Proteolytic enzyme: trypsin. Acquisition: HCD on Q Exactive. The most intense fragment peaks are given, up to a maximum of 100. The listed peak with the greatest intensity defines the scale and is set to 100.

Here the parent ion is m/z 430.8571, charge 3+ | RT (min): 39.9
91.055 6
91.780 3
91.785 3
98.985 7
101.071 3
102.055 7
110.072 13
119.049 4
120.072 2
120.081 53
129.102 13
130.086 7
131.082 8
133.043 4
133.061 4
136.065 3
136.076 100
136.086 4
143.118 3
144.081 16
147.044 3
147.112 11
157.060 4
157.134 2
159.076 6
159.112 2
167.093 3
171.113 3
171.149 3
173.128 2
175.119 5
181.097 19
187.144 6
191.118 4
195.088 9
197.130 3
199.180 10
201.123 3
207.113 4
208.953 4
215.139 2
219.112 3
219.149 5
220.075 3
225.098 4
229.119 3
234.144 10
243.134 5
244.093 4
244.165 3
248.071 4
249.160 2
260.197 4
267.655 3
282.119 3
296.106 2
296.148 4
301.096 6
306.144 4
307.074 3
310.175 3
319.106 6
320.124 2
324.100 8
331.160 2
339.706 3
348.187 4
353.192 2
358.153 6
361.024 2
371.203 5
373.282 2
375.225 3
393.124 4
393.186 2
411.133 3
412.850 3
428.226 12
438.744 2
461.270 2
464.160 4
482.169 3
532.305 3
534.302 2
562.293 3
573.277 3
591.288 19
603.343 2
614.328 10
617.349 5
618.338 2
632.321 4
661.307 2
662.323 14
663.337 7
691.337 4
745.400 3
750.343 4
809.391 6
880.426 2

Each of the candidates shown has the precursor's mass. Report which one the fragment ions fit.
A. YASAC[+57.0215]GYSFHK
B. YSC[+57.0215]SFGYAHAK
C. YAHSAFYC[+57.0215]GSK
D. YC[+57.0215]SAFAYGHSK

YC[+57.0215]SAFAYGHSK, choice D. Ion types: b and y; matched: 1 for A, 3 for B, 2 for C and 12 for D.

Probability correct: 99%
Annotation:
110.072  immonium H
120.081  immonium F
129.102  y1-H2O
130.086  y1-NH3
131.082  int. SA-CO
133.043  immonium C(cam)
136.076  immonium Y
147.112  y1
159.076  int. SA
167.093  int. GH-CO
191.118  int. AF-CO
195.088  int. GH
219.112  int. AF
220.075  int. C[+57.0215]S-CO
225.098  int. HS
234.144  y2
248.071  int. C[+57.0215]S
282.119  int. GHS
296.106  a2
296.148  y5^2
301.096  int. C[+57.0215]SA-H2O
306.144  int. SAF
319.106  int. C[+57.0215]SA
324.100  b2
353.192  y3-H2O
358.153  int. YGH
371.203  y3
393.124  b3-H2O
411.133  b3
428.226  y4
464.160  b4-H2O
482.169  b4
573.277  y5-H2O
591.288  y5
662.323  y6
809.391  y7
880.426  y8